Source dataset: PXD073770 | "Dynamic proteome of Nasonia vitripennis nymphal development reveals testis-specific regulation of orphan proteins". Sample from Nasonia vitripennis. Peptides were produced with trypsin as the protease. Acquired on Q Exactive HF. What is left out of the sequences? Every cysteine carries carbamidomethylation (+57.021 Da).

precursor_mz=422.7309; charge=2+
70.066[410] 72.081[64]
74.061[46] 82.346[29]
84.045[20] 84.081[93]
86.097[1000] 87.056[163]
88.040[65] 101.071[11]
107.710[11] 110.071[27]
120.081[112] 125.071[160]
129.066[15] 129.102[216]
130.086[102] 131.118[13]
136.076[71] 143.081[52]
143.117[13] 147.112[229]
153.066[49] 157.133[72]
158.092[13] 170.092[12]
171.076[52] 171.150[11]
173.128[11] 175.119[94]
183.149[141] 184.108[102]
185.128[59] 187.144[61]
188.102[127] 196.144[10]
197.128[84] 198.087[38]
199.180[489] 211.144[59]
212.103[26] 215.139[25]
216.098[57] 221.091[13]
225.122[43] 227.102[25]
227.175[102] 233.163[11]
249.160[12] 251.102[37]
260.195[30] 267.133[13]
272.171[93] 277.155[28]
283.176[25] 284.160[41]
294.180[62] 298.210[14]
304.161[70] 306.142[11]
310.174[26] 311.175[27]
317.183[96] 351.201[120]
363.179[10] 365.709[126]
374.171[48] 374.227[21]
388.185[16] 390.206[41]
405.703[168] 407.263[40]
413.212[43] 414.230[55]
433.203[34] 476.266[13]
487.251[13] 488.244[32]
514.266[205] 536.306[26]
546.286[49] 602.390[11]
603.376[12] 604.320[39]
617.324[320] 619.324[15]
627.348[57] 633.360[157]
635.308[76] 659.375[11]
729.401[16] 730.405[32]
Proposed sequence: NPPEFLK
Match confidence: 0.99
Could also be: none
Elemental formula: C40H61N9O11; Error: -2.1 ppm; Matched intensity: 43%; Backbone bonds with an ion: 6 of 6; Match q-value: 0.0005; Source protein: Fumarylacetoacetase-like C-terminal domain-containing protein (A0A7M7LK11); Neutral mass: 843.447 Da
Peak identities: P immonium 70.066, E-H2O immonium 84.045, K-NH3 immonium 84.081, L/I immonium 86.097, a1 87.056, F immonium 120.081, y1-H2O 129.102, y1-NH3 130.086, y1 147.112, a2 184.108, b2 212.103, y2 260.195, y5 2+ 317.183, y6 2+ 365.709, int. PEF 374.171, y3 407.263, int. PEFL 487.251, y4 536.306, y5 633.360, y6 730.405